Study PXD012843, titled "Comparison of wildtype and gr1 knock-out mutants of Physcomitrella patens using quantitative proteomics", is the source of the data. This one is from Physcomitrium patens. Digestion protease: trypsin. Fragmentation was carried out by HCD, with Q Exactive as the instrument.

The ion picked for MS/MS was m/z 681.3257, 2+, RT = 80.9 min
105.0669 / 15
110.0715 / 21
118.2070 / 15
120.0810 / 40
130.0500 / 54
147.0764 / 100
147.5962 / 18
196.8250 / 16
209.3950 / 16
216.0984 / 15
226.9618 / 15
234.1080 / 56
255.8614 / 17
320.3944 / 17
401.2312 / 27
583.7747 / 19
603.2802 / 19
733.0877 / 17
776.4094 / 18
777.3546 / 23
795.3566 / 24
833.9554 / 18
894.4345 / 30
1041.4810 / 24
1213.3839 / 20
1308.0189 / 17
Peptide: EAIHQSEVFSSQ
Chance of being right: 0.80
Also possible: anything else (confidence 0.20)
Precursor neutral mass: 1360.637 Da
Annotated peaks:
m/z 147.08: y1
m/z 234.11: y2
m/z 795.36: b7
m/z 894.43: b8
m/z 1041.48: b9
m/z 130.05: y1-17
m/z 216.10: y2-18
m/z 777.35: b7-18
m/z 110.07: immonium H
m/z 120.08: immonium F